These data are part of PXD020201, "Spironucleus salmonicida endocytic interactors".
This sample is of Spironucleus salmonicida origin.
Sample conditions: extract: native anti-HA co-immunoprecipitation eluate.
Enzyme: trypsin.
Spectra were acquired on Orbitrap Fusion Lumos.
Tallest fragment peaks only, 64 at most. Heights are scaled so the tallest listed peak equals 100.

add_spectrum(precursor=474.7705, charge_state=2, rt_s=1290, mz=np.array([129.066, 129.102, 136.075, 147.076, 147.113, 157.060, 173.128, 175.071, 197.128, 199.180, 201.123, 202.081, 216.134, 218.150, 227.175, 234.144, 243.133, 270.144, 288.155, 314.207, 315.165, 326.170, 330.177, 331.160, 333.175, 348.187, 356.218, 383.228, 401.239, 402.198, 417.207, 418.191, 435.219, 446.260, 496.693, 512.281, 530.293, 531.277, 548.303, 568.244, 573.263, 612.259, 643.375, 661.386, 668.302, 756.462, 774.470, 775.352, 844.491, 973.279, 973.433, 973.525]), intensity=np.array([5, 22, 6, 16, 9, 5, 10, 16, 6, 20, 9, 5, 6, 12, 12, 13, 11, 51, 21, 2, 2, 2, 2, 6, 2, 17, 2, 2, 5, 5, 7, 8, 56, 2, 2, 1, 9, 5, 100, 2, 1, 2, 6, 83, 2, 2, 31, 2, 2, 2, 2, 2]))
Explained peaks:
y1 +K 147.113
y2 +S 234.144
y3 +N 348.187
y4 +S 435.219
y5 +L 548.303
y6 +L 661.386
y7 +L 774.470
b2 +SS 175.071
b3 +L 288.155
b4 +L 401.239
y1-H2O 129.102
y2-H2O 216.134
y3-H2O 330.177
y3-NH3 331.160
y4-H2O 417.207
y4-NH3 418.191
y5-H2O 530.293
y5-NH3 531.277
y6-H2O 643.375
y7-H2O 756.462
b2-H2O 157.060
b3-H2O 270.144
b4-H2O 383.228
a2 147.076
internal-SL-CO 173.128
internal-LL-CO 199.180
internal-SL 201.123
internal-SN 202.081
internal-LL 227.175
internal-SLL 314.207
internal-LSN 315.165
internal-LSNS 402.198
Best hit: SSLLLSNSK - high, 99%
PTMs: none | Precursor error: -2.4 ppm | Precursor neutral mass: 947.526 Da | Order taken from the database: none